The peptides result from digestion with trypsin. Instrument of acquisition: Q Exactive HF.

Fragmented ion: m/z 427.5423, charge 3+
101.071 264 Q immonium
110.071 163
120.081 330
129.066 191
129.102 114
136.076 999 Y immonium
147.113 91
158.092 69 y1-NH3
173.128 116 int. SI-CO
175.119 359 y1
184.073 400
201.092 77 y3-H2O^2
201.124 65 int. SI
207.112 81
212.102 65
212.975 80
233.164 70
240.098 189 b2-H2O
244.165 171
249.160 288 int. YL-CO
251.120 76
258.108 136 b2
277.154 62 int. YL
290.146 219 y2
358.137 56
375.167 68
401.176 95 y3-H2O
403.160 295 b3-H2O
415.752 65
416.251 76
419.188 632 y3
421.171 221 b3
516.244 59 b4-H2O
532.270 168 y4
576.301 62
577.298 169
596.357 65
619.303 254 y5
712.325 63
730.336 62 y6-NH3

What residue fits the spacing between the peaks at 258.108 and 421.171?
Observed difference: 163.063. Matching residue: tyrosine (Y). Residue mass: 163.063.

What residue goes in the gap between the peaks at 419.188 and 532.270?
A residue mass of 113.084, that of leucine or isoleucine (L/I), matches the observed gap of 113.082.

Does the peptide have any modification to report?
No modifications to list.

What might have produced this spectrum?
EQYLQSIEDR [99%]

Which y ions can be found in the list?
y1, y2, y3, y4 and y5.

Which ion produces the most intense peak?
m/z 136.076: Y immonium, the immonium ion of tyrosine.